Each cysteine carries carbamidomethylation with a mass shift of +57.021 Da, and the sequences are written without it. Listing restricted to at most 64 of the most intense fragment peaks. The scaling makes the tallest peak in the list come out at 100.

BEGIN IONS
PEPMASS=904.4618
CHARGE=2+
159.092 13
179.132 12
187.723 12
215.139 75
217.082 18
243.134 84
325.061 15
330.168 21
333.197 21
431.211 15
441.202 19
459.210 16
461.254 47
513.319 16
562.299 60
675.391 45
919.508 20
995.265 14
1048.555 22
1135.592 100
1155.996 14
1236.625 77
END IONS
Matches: {"LETDLTSEMLLTGAWK": "confident"}
Modified residues: none | Theoretical neutral mass: 1806.9074 Da | Matched intensity: 87% | Backbone bonds with an ion: 10 of 15 | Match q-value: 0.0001 | Precursor neutral mass: 1806.909 Da | Residues whose order the peaks leave open: L1-E2, T3-D4, M9-L10, G13-A14, W15-K16
Annotated peaks:
* 159.092 = W immonium
* 215.139 = a2
* 217.082 = int(TD)
* 243.134 = b2
* 330.168 = int(TDL)
* 333.197 = y2
* 441.202 = b4-H2O
* 459.210 = b4
* 461.254 = y4
* 562.299 = y5
* 675.391 = y6
* 919.508 = y8
* 1048.555 = y9
* 1135.592 = y10
* 1236.625 = y11

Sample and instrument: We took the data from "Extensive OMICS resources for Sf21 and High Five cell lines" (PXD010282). Species listed for the study: Spodoptera frugiperda and Trichoplusia ni. Conditions of this sample: strain: High Five; material: cells; extract: tryptic peptides, high pH reversed-phase prefractionated; method: MaxQuant Andromeda peak list, HCD FTMS. Enzyme used for proteolysis: trypsin. These are deconvoluted peaks, so an ion of higher charge, the precursor included, can appear at its 1+ m/z.